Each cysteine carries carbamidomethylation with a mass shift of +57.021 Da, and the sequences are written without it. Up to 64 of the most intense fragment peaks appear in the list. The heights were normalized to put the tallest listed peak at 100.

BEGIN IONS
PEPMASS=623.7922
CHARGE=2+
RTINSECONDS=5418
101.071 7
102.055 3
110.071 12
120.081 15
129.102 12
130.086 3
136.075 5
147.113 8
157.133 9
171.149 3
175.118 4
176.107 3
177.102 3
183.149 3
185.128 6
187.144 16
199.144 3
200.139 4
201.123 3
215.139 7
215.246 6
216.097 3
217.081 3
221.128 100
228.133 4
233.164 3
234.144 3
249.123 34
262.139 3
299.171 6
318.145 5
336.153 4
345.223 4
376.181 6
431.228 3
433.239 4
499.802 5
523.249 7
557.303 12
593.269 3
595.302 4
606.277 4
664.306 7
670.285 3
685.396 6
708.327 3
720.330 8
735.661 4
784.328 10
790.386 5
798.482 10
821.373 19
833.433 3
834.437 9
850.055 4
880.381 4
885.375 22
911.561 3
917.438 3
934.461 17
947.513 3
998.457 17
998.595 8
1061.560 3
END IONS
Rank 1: TFLTNM[+15.9949]FNDK 99%
Modifications: oxidation on M6; Calculated mass: 1245.5700 Da; Mass error: -0.1 ppm; Share of listed intensity explained: 59%; Bonds covered: 8 of 9; Residues the ladder does not order: T1-F2
Labelled peaks: 147.113 (y1), 262.139 (y2), 376.181 (y3), 523.249 (y4), 670.285 (y5), 784.328 (y6), 885.375 (y7), 998.457 (y8), 249.123 (b2), 129.102 (y1-H2O), 130.086 (y1-NH3), 720.330 (y6-CH4SO), 821.373 (y7-CH4SO), 934.461 (y8-CH4SO), 221.128 (a2), 187.144 (int LT-CO), 215.139 (int LT), 216.097 (int TN), 120.081 (immonium F)

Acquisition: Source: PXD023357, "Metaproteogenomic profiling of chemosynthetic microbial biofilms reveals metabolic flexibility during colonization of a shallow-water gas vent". Sample details: organism: microbial mat metagenome (Epsilon- and Gammaproteobacteria); material: filamentous microbial biofilm; setting: shallow-water marine gas vent, about 3 m depth; extract: total protein, Laemmli buffer and urea, in-gel trypsin digest; method: label-free nanoLC-MS/MS, C18, Q Exactive HF, data-dependent acquisition. Proteins were subjected to digestion with trypsin.